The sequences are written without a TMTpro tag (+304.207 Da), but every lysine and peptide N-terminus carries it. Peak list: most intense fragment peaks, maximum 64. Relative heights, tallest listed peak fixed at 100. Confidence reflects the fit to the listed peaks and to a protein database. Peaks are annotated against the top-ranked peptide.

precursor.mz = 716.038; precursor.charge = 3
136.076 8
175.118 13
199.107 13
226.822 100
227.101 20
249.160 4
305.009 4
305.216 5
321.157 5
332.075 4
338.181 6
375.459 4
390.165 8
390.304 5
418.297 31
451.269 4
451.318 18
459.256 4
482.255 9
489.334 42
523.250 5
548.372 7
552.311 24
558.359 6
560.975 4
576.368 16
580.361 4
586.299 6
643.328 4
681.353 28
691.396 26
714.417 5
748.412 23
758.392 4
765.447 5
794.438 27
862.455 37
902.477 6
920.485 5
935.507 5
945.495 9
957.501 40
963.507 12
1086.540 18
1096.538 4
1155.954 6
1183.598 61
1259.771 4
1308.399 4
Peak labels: 175.118 -> y1, 338.181 -> y2, 451.269 -> y3, 552.311 -> y4, 681.353 -> y5, 794.438 -> y6, 957.501 -> y7, 1086.540 -> y8, 1183.598 -> y9, 418.297 -> b1, 489.334 -> b2, 576.368 -> b3, 691.396 -> b4, 748.412 -> b5, 862.455 -> b6, 963.507 -> b7, 321.157 -> y2-NH3, 558.359 -> b3-H2O, 945.495 -> b7-H2O, 390.304 -> a1, 548.372 -> a3, 935.507 -> a7, 199.107 -> int TP, 227.101 -> int PE, 390.165 -> int PEY, 136.076 -> imm Y, 305.216 -> cleaved tag
Top hit: LASDGNTPEYLETLYR
Confidence: 0.99
Mods: only the fixed ones | Molecular formula: C89[13C]7H149N21[15N]2O32 | Bonds covered: 15 of 15 | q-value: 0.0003 | Protein match: L-lysine 6-monooxygenase (Bd1573, Q6MMQ3) | Position in protein: 260-275 | Precursor neutral mass: 2145.092 Da | Residues the ladder does not order: none

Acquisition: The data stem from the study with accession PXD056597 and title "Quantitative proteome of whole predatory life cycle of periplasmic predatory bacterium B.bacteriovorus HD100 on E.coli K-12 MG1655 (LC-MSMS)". In terms of species, the sample is from Bdellovibrio bacteriovorus HD100. Protein digestion was performed with trypsin. Measured on Orbitrap Fusion Lumos.